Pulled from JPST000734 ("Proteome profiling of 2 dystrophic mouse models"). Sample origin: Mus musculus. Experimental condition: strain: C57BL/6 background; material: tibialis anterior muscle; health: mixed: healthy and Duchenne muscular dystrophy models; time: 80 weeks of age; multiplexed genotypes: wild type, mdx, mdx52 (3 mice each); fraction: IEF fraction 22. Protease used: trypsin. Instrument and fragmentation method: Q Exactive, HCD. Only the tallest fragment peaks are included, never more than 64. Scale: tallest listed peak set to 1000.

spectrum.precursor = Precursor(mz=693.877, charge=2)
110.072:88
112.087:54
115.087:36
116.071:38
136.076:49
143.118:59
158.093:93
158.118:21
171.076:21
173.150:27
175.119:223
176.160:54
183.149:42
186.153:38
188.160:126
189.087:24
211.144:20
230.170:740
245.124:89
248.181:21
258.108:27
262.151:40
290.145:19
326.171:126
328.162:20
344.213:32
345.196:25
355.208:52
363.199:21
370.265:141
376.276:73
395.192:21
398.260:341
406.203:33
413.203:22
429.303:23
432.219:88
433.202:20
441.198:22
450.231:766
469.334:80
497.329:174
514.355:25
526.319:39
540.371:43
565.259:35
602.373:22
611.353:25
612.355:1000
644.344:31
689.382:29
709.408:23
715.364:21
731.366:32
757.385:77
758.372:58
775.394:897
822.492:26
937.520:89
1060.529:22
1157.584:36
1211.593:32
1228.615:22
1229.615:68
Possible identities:
1. [TMT6plex]-PAVDPLDSTSR, probability 0.99
Molecular formula: C56[13C]4H100N15[15N]O21 | Calculated mass: 1385.7353 Da | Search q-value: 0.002 | Specificity: one end was not made by the enzyme | Stretches of unproven order: none
Labelled peaks: 612.36: b4; 775.39: y7; 450.23: y4; 230.17: cleaved tag; 398.26: b2; 175.12: y1; 497.33: b3; 370.27: a2; 326.17: int DPL; 158.09: y1-NH3; 245.12: y2-NH3; 937.52: b7; 432.22: y4-H2O; 469.33: a3; 757.39: y7-H2O; 758.37: y7-NH3; 112.09: imm. R-NH3; 183.15: int PL-CO; 262.15: y2; 565.26: y5; 822.49: b6; 189.09: int ST; 709.41: b5; 1060.53: y10; 413.20: int PLDS; 441.20: int DPLD; 363.20: y3; 171.08: int ST-H2O; 433.20: y4-NH3; 211.14: int PL